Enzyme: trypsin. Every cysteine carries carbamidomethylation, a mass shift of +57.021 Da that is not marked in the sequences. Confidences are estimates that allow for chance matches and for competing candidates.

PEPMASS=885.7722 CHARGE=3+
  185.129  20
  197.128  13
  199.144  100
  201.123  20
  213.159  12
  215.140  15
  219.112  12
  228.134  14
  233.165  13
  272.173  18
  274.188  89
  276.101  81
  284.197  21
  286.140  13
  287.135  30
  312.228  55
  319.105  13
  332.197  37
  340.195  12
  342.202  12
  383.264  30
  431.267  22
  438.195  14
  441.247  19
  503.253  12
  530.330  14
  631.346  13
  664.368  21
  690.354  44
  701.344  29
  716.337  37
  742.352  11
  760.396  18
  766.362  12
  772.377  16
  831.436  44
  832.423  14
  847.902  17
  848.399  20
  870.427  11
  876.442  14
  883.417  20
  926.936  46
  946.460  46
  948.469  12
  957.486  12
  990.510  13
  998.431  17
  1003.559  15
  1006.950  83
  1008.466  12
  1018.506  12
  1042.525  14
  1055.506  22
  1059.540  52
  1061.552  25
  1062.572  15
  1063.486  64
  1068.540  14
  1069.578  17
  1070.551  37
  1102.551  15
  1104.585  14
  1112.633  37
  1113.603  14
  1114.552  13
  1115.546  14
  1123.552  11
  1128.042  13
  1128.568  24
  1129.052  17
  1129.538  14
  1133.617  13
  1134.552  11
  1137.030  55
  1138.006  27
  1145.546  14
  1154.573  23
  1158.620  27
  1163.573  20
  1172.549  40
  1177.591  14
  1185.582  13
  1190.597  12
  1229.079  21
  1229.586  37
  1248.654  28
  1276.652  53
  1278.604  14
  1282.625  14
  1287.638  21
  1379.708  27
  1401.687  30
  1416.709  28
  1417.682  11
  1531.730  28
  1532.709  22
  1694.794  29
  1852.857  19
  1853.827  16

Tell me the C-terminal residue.
It is arginine (R).

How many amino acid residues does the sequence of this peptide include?
Length: 23 residues.

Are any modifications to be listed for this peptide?
No, there is none to report.

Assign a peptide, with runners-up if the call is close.
VVLAFLCSAYDEEVLDAEKNDVR [almost certain, 99%]

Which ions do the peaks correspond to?
m/z 185.129: int LA
m/z 199.144: b2
m/z 213.159: int VL
m/z 219.112: int AF
m/z 274.188: y2
m/z 284.197: int VLA
m/z 312.228: b3
m/z 319.105: int CSA
m/z 332.197: int LAF
m/z 342.202: int EVL
m/z 383.264: b4
m/z 431.267: int VLAF
m/z 503.253: y4
m/z 530.330: b5
m/z 631.346: y5
m/z 760.396: y6
m/z 766.362: y13++
m/z 831.436: y7
m/z 847.902: y14++
m/z 848.399: y14++ isotope
m/z 883.417: y15++
m/z 926.936: y16++
m/z 946.460: y8
m/z 998.431: y17-NH3++
m/z 1006.950: y17++
m/z 1042.525: y9-NH3
m/z 1059.540: y9
m/z 1063.486: y18++
m/z 1137.030: y19++
m/z 1158.620: y10
m/z 1172.549: y20++
m/z 1229.079: y21++
m/z 1229.586: y21++ isotope
m/z 1278.604: y22++
m/z 1287.638: y11
m/z 1416.709: y12
m/z 1531.730: y13
m/z 1694.794: y14
m/z 1852.857: y16

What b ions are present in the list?
b2, b3, b4 and b5.

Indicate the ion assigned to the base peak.
m/z 199.144 corresponds to b2, i.e. the first 2 residues (VV), charge 1+.